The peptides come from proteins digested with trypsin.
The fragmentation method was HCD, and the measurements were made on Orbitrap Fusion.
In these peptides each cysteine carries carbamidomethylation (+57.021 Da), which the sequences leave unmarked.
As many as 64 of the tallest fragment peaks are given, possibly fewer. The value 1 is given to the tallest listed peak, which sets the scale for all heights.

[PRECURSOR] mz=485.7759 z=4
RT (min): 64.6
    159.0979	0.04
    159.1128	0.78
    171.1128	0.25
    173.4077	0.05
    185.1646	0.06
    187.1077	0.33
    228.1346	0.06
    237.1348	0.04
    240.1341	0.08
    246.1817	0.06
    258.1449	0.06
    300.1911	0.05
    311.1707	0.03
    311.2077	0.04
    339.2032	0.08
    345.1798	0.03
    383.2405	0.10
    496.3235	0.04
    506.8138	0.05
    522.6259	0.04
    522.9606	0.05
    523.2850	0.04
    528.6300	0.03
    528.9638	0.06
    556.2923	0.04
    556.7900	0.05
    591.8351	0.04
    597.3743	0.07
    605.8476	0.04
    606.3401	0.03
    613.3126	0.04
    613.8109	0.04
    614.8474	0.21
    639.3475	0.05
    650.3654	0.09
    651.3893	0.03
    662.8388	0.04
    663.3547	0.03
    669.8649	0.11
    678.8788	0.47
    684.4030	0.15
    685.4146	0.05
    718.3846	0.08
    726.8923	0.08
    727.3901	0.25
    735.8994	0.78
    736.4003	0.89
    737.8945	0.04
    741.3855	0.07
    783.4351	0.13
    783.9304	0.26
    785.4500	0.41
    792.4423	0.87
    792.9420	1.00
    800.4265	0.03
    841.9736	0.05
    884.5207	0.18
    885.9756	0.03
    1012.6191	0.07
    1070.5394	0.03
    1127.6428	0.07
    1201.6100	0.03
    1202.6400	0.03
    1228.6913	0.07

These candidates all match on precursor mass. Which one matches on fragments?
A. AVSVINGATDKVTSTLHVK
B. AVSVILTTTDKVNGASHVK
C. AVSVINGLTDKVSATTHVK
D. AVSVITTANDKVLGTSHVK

(A)
b and y ions with a match: 20 for A, 9 for B, 10 for C and 8 for D.

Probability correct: 99%
Assignments: 159.11 int(VS-28) | 171.11 b2 | 187.11 int(VS) | 228.13 int(IN) | 237.13 int(HV) | 240.13 b3-18 | 246.18 y2 | 258.14 b3 | 300.19 int(SVI) | 339.20 b4-18 | 345.18 int(TDK) | 383.24 y3 | 496.32 y4 | 506.81 y9^2 | 528.63 y15^3 | 528.96 y15^3 iso1 | 597.37 y5 | 605.85 y11-18^2 | 606.34 y11-17^2 | 614.85 y11^2 | 650.37 y12^2 | 663.35 b14-18^2 | 678.88 y13^2 | 684.40 y6 | 726.89 y14-18^2 | 727.39 y14-17^2 | 735.90 y14^2 | 736.40 y14^2 iso1 | 783.44 y15-18^2 | 783.93 y15-17^2 | 785.45 y7 | 792.44 y15^2 | 792.94 y15^2 iso1 | 841.97 y16^2 | 884.52 y8 | 1012.62 y9 | 1127.64 y10 | 1228.69 y11